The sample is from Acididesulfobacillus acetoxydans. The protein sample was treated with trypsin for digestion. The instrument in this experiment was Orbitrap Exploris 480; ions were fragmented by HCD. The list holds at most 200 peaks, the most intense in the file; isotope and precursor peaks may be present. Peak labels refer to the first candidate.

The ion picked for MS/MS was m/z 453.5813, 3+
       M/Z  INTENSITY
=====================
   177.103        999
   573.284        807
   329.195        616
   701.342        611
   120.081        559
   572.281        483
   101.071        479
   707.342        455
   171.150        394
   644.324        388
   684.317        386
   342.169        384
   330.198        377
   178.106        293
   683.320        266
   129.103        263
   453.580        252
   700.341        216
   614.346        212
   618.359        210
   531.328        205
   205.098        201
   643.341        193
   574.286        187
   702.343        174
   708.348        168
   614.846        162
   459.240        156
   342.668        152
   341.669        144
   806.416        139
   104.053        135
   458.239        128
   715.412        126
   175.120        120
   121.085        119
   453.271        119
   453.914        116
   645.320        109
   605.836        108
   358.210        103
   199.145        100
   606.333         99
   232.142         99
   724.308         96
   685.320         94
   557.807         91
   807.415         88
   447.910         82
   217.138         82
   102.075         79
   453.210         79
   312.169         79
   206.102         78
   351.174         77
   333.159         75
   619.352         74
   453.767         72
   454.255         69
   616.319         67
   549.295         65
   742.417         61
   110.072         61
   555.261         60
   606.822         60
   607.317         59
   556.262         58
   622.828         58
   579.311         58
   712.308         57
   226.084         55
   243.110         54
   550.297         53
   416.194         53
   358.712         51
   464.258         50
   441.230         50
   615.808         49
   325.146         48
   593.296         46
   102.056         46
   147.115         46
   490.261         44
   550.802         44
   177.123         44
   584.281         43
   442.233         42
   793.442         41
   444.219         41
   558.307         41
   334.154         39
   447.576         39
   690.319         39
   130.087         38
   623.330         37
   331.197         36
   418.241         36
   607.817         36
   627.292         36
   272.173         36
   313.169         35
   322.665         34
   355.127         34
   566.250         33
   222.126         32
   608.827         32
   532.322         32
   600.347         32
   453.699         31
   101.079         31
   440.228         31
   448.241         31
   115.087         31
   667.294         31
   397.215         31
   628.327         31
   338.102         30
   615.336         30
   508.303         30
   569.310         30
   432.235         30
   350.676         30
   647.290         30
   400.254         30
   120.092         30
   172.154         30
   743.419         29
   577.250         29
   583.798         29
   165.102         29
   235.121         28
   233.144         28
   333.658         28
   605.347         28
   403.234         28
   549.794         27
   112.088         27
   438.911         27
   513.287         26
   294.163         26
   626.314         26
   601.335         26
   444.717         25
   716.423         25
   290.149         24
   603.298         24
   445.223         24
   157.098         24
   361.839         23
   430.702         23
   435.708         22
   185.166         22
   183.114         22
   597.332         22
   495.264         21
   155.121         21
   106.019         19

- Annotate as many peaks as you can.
  147.115,y1
418.241,y3
531.328,y4
618.359,y5
715.412,y6
358.210,y6 2+
557.807,y9 2+
614.346,y10 2+
644.324,b5
322.665,b5 2+
549.295,b9 2+
606.822,b10 2+
129.103,y1-H2O
130.087,y1-NH3
600.347,y5-H2O
601.335,y5-NH3
605.347,y10-H2O 2+
605.836,y10-NH3 2+
626.314,b5-H2O
627.292,b5-NH3
217.138,a2
447.576,p-H2O 3+
447.910,p-NH3 3+
453.580,p 3+
102.056,immonium E
104.053,immonium M
112.088,immonium R-NH3
358.712,y6 2+ M+1
448.241,p-NH3 3+ M+1
453.914,p 3+ M+1
549.794,b9 2+ M+1
558.307,y9 2+ M+1
606.333,y10-NH3 2+ M+1
614.846,y10 2+ M+1

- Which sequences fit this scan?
  1) MLRENPSLRDK (99%)
Probably mixed in: GFQNEPGR (2+, m/z 452.72): y1 175.120, b2 205.098, y2 232.142, y3 329.195, b3 333.159, y4 458.239, y5 572.281, y6 700.341